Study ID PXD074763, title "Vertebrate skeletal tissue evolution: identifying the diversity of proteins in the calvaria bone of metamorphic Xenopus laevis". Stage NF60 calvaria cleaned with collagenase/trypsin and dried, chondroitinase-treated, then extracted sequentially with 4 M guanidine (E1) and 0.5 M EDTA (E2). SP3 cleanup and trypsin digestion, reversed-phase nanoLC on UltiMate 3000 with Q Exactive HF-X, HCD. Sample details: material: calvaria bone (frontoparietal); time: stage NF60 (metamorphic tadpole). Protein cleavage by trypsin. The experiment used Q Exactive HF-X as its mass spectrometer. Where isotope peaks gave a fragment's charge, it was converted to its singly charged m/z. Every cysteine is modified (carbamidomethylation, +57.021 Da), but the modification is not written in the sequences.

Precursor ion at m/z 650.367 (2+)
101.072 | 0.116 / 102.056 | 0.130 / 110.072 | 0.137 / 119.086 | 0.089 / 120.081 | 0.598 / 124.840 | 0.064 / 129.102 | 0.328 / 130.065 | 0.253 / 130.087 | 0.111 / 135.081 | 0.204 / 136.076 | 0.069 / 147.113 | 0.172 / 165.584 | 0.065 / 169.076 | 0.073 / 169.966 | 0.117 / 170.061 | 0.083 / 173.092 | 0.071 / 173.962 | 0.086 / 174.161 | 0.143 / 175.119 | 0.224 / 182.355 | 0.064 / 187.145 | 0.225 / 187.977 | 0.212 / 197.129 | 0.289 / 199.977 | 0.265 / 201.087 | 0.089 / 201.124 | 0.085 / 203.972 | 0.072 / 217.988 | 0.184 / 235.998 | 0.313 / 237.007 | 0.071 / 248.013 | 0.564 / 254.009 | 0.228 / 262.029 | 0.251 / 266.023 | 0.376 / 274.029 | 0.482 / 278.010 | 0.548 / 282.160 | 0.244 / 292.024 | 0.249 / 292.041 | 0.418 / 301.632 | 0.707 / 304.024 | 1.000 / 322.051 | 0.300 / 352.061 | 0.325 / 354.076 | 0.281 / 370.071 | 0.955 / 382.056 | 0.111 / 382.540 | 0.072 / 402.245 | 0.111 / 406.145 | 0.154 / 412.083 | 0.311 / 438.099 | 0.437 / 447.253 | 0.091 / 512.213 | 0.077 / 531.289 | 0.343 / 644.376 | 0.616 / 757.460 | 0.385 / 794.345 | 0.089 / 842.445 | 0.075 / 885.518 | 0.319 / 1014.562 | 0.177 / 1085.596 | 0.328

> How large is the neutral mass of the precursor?
1298.719 Da, i.e. (m/z − 1.00728) × 2.

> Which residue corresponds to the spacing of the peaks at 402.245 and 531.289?
It works out to 129.044, which fits glutamate (E) (residue mass 129.043).

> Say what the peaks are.
y1 +R	175.119
y3 +NI	402.245
y4 +E	531.289
y5 +I	644.376
y6 +I	757.460
y7 +Q	885.518
y8 +E	1014.562
y9 +A	1085.596
b2-H2O	197.129
a2	187.145
imm Q	101.072
imm E	102.056

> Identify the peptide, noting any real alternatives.
- LTAEQIIENIR, probability 99%

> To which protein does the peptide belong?
Vitellogenin domain-containing protein (XELAEV_18028109mg, A0A974CXJ1), residues 4612 to 4622; it is shared, with other genes numbering 1.

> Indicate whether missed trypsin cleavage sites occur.
Missed cleavages: none.

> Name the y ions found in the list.
y1, y3, y4, y5, y6, y7, y8 and y9.

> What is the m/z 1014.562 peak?
That's y8 at m/z 1014.562, in other words the last 8 residues (EQIIENIR), charge 1+.